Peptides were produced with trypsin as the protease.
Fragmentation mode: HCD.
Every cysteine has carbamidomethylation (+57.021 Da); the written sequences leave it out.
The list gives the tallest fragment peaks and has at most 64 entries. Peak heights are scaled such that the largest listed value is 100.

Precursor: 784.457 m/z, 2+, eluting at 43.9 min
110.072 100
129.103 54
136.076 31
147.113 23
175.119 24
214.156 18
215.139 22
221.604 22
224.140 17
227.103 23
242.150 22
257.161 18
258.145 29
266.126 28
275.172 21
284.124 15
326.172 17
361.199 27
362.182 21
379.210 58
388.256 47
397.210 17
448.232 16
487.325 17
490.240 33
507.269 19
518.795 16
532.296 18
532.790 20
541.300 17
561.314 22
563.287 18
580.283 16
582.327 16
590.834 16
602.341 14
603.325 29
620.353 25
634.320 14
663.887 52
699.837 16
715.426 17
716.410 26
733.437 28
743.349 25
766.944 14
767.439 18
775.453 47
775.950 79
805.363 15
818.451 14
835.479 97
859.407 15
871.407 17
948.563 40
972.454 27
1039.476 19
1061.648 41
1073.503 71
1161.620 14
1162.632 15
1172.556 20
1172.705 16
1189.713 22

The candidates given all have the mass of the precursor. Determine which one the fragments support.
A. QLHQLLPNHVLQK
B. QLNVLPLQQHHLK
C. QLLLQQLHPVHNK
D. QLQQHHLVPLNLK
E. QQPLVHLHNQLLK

A
How many b and y ions does each candidate match? 16 for A, 3 for B, 3 for C, 5 for D and 1 for E.

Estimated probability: 0.99
Peak labels: y1 at 147.113 | y2 at 275.172 | y3 at 388.256 | y4 at 487.325 | y7 at 835.479 | y8 at 948.563 | y9 at 1061.648 | y10 at 1189.713 | y11++ at 663.887 | b2 at 242.150 | b3 at 379.210 | b4 at 507.269 | b5 at 620.353 | b6 at 733.437 | b9++ at 541.300 | b10++ at 590.834 | y1-H2O at 129.103 | y2-H2O at 257.161 | y2-NH3 at 258.145 | y7-NH3 at 818.451 | b2-H2O at 224.140 | b3-H2O at 361.199 | b3-NH3 at 362.182 | b4-NH3 at 490.240 | b5-H2O at 602.341 | b5-NH3 at 603.325 | b6-H2O at 715.426 | b6-NH3 at 716.410 | b9-H2O++ at 532.296 | b9-NH3++ at 532.790 | a2 at 214.156 | precursor-H2O++ at 775.453 | precursor-NH3++ at 775.950 | internal HQ at 266.126 | internal PNHV at 448.232 | internal PNHVL at 561.314 | H immonium at 110.072